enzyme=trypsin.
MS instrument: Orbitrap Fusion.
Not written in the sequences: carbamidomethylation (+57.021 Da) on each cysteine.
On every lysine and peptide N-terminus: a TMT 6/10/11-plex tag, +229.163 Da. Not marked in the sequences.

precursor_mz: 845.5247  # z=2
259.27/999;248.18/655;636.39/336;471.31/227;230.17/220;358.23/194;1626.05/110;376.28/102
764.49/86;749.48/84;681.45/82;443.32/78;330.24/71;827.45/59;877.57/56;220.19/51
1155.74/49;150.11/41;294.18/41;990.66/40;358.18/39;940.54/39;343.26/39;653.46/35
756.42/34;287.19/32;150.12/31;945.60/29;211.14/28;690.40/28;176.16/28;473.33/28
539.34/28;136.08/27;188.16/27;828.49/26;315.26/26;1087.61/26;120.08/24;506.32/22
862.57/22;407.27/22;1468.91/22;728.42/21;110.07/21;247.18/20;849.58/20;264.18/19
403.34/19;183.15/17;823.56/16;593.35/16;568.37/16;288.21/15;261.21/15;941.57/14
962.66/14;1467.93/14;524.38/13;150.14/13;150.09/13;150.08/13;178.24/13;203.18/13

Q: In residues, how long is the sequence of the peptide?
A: It contains 11 residues.

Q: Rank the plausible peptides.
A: GALPLM[Oxidation]ILPYK
Probability correct: 0.99
Competing matches: none close

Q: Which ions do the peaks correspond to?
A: 636.39 is y3, 471.31 is b3, 230.17 is tag ion, 358.23 is b2, 376.28 is y1, 764.49 is b6-CH4SO, 749.48 is y4, 681.45 is b5, 443.32 is a3, 330.24 is a2, 877.57 is b7-CH4SO, 1155.74 is y8-CH4SO, 990.66 is b8-CH4SO, 358.18 is internal PLM[Oxidation], 653.46 is a5, 287.19 is b1, 945.60 is y6-CH4SO, 539.34 is y2, 136.08 is imm Y, 828.49 is b6, 862.57 is y5, 568.37 is b4, 941.57 is b7

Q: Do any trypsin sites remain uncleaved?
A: No missed sites.

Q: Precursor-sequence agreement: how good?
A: Computed m/z 845.5225, giving +2.6 ppm error.

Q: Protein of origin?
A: Epimerase family protein YfhF (yfhF, O31574), residues 172 to 182.